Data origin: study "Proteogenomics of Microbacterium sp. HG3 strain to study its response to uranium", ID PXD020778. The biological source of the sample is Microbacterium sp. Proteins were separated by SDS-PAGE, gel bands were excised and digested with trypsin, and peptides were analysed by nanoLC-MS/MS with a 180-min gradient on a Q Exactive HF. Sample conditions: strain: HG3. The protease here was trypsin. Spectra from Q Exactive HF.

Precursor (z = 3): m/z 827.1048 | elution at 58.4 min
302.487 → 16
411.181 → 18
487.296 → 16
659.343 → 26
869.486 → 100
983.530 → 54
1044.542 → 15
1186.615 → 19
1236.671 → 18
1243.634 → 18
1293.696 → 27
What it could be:
  C[+57.0215]LHALAGHALAAGPGVNPIGDAALGR [90%]
PTMs: carbamidomethylation on C1
Calculated mass: 2478.2914 Da
Intensity explained: 95%
Bonds covered: 8 of 25
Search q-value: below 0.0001
Observed mass: 2478.293 Da
Residues the ladder does not order: C1-H3, A4-L10, P14-V16, P18-I19, G20-D21, A22-R26
Annotated peaks:
y5: 487.296
y7: 659.343
y9: 869.486
y10: 983.530
y13: 1236.671
y14: 1293.696
b3: 411.181
b10: 1044.542
b12: 1186.615
b13: 1243.634